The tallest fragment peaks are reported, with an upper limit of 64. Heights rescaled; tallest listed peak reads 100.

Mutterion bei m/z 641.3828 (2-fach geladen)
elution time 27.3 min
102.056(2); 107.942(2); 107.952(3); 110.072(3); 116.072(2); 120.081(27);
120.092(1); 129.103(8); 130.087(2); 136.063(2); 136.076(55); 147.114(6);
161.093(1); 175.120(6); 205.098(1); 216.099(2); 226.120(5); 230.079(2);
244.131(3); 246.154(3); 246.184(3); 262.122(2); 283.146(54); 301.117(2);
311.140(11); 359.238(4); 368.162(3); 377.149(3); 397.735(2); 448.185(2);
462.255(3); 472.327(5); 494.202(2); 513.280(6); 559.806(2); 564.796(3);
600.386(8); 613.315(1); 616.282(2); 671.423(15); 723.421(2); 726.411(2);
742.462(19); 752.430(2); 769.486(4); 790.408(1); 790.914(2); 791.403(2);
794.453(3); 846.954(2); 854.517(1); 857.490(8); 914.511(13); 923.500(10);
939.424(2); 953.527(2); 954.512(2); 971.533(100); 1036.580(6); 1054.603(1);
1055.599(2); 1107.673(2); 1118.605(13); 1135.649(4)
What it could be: {"RLQDPLAELVK": "fairly high"}
Monoisotopic mass: 1280.7452 Da | Error: +4.5 ppm | Matched intensity: 16% | Backbone bonds with an ion: 6 of 10 | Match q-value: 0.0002 | Measured neutral mass: 1280.751 Da
Peak assignments: 1118.61: b10-NH3; 923.50: b8; 129.10: y1-H2O; 513.28: b4; 1036.58: b9; 147.11: y1; 1135.65: b10; 769.49: y7; 246.18: y2; 462.26: b8^2+; 794.45: b7; 723.42: b6; 102.06: immonium E; 130.09: y1-NH3; 559.81: b10-NH3^2+; 397.74: b7^2+

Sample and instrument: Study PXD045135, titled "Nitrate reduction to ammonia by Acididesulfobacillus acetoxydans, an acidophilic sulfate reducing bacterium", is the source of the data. This sample is of Acididesulfobacillus acetoxydans origin. Sample details: strain: DSM 29876; material: cells; medium: anoxic basal medium with glycerol and yeast extract; time: mid-exponential phase; treatment: nitrate as electron acceptor (20 mM nitrate). The protein sample was treated with trypsin for digestion. MS instrument: Orbitrap Exploris 480 | fragmentation: HCD.